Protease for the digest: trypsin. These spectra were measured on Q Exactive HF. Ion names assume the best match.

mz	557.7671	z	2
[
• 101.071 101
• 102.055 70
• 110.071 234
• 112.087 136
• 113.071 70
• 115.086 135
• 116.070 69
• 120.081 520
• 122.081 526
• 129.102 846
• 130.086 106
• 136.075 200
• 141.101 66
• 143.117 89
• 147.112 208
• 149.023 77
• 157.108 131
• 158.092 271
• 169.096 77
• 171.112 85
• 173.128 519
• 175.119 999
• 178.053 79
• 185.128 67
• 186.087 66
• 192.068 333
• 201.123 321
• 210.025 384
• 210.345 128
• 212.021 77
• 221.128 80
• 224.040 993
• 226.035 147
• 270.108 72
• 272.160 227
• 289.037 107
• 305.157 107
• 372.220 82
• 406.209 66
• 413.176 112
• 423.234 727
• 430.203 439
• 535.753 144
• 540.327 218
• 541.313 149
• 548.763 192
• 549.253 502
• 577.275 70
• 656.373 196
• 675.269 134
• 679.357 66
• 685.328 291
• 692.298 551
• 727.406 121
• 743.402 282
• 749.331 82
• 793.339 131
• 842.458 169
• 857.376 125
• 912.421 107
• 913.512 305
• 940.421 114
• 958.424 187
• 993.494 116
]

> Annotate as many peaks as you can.
  175.119 y1 +R
  423.234 y3 +TF
  685.328 y5 +FD
  857.376 y7 +GD
  958.424 y8 +T
  430.203 b4
  577.275 b5 +F
  692.298 b6 +D
  793.339 b7 +T
  940.421 b8 +F
  157.108 y1-H2O
  158.092 y1-NH3
  305.157 y2-NH3
  406.209 y3-NH3
  413.176 b4-NH3
  675.269 b6-NH3
  912.421 a8
  548.763 precursor-H2O^2+
  549.253 precursor-NH3^2+
  112.087 imm(R-NH3)
  120.081 imm(F)

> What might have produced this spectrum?
  RTGDFDTFR, very strong, 99%

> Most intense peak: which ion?
That's y1 at m/z 175.119, in other words the last residue (R), charge 1+.